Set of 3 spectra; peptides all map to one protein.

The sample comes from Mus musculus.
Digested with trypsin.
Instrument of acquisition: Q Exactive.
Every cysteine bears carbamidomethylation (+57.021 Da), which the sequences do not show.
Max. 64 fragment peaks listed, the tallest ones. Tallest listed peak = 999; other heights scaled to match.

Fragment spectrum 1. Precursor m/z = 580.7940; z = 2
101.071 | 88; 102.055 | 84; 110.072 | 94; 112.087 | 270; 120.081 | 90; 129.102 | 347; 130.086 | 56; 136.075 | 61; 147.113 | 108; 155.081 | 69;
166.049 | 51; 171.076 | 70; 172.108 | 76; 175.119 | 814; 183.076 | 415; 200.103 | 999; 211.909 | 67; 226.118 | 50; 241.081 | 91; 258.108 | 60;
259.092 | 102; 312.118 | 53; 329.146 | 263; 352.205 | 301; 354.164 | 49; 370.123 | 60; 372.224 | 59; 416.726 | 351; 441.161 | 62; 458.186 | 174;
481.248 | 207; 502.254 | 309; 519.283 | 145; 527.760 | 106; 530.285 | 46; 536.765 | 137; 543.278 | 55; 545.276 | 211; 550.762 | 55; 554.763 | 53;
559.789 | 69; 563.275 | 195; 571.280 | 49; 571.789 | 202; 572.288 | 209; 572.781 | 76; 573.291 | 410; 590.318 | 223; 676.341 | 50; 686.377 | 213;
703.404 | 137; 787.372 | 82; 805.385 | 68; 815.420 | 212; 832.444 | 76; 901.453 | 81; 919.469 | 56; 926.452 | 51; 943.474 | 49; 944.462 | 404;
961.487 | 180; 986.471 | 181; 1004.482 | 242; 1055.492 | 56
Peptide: AQEELAGMRR
Estimated probability: 99%
Peaks accounted for:
200.103 b2
175.119 y1
183.076 b2-NH3
573.291 y5-NH3
944.462 y8-NH3
416.726 y7²⁺
502.254 y4-NH3
352.205 y6²⁺
112.087 immonium R-NH3
329.146 b3
590.318 y5
686.377 y6-NH3
815.420 y7-NH3
545.276 y9²⁺
572.288 parent-H2O²⁺ isotope
481.248 y8²⁺
571.789 parent-H2O²⁺
986.471 b9
961.487 y8
458.186 b4
519.283 y4
703.404 y6
536.765 y9-NH3²⁺
259.092 internal EE
241.081 internal EE-H2O
101.071 immonium Q
102.055 immonium E
172.108 a2
832.444 y7
441.161 b4-NH3
258.108 internal QE
312.118 b3-NH3
943.474 y8-H2O

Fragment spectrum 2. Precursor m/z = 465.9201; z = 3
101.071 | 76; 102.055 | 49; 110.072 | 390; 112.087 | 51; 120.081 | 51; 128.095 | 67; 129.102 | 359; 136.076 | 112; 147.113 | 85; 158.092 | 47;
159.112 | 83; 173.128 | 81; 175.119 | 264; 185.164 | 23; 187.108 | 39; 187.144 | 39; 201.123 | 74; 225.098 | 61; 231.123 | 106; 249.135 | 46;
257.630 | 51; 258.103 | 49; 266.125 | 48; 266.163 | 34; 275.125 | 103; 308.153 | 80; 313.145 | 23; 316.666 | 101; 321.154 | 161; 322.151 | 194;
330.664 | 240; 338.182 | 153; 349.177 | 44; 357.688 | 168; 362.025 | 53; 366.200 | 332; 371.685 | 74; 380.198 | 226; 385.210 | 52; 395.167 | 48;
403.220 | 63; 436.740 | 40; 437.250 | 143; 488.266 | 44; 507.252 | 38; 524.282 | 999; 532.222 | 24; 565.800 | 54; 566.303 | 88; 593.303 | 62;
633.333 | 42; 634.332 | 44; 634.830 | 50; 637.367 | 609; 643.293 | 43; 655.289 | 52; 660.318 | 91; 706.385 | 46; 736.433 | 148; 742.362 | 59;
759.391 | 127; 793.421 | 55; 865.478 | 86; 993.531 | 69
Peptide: KHHQEVISVYR
Estimated probability: 99%
Peaks accounted for:
524.282 y4
637.367 y5
110.072 immonium H
175.119 y1
330.664 b5²⁺
380.198 b6²⁺
322.151 b5-NH3²⁺
321.154 y2-NH3
338.182 y2
736.433 y6
437.250 y3
759.391 b6
136.076 immonium Y
275.125 internal HH
660.318 b5
865.478 y7
159.112 internal SV-CO
173.128 internal IS-CO
101.071 immonium Q
201.123 internal IS
371.685 b6-NH3²⁺
993.531 y8
403.220 b3
742.362 b6-NH3
565.800 y9²⁺
385.210 b3-H2O
257.630 b4-NH3²⁺
112.087 immonium R-NH3
634.830 y10²⁺ isotope
102.055 immonium E
395.167 internal HQE
266.125 internal HQ
158.092 y1-NH3
249.135 b2-NH3
488.266 y8-H2O²⁺
634.332 y10²⁺
643.293 b5-NH3
436.740 b7²⁺
187.108 internal SV
507.252 y4-NH3
266.163 b2
532.222 internal HHQE

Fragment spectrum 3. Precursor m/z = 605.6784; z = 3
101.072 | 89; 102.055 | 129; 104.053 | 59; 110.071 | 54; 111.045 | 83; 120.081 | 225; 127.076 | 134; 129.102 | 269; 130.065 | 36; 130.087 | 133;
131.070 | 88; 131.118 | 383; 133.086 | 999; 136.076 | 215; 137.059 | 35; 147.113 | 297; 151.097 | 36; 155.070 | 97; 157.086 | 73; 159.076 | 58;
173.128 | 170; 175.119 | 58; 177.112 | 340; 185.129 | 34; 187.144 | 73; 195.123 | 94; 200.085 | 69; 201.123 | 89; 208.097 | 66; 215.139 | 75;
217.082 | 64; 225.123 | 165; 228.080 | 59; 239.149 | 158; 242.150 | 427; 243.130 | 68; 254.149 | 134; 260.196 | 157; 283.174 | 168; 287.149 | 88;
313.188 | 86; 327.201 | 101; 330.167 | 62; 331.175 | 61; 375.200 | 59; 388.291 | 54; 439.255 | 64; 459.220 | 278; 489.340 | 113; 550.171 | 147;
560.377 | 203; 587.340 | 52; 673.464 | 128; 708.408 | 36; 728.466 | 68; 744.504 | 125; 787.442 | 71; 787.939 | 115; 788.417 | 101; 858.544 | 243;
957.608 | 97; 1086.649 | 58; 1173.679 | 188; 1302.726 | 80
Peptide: LQASLESEVNALATKLK
Estimated probability: 99%
Peaks accounted for:
242.150 b2
147.113 y1
129.102 y1-H2O
858.544 y8
560.377 y5
1173.679 y11
225.123 b2-NH3
260.196 y2
130.087 y1-NH3
102.055 immonium E
673.464 y6
744.504 y7
787.939 y15²⁺ isotope
489.340 y4
957.608 y9
101.072 immonium Q
313.188 b3
1302.726 y12
787.442 y15²⁺
330.167 internal SLE
1086.649 y10
388.291 y3
587.340 y11²⁺
708.408 y13²⁺

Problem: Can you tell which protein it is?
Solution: Ankycorbin (Rai14, Q9EP71).

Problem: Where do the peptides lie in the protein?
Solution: LQASLESEVNALATKLK (791-807), AQEELAGMRR (858-867), KHHQEVISVYR (936-946).

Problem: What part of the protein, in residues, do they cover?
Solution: In residues: 38 of 979, or 4%.